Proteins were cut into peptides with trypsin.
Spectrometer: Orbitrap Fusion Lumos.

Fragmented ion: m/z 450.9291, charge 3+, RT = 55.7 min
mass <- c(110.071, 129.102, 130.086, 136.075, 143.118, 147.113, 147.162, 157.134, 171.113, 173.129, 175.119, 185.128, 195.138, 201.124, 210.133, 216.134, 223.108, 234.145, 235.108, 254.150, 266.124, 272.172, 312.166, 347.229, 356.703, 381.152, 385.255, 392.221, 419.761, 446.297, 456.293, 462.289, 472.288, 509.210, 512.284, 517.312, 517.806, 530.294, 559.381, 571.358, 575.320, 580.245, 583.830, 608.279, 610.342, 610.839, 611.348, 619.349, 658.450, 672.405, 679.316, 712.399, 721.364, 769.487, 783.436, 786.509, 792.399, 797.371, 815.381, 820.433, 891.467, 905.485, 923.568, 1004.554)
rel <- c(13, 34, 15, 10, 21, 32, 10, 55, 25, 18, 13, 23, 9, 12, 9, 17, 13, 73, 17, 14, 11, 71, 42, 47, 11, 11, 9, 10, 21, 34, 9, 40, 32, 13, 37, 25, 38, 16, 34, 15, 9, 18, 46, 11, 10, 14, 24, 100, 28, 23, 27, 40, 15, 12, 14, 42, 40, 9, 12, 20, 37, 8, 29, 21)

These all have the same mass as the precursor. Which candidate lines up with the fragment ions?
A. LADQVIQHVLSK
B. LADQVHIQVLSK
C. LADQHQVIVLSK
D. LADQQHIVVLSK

It's C: LADQHQVIVLSK. The matched b and y ions number 11 for A, 11 for B, 15 for C and 12 for D.

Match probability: 99%
Peak labels:
  110.07 imm H
  129.10 y1-H2O
  130.09 y1-NH3
  147.11 y1
  157.13 a2
  173.13 int(LS-CO)
  185.13 b2
  201.12 int(LS)
  216.13 y2-H2O
  234.15 y2
  266.12 int(QH)
  347.23 y3
  381.15 int(DQH)
  446.30 y4
  462.29 y8^2
  509.21 int(DQHQ)
  517.31 y9-H2O^2
  517.81 y9-NH3^2
  559.38 y5
  575.32 y10-NH3^2
  583.83 y10^2
  610.34 y11-H2O^2
  610.84 y11-NH3^2
  619.35 y11^2
  658.45 y6
  769.49 y7-NH3
  786.51 y7
  792.40 b7
  905.49 b8
  923.57 y8
  1004.55 b9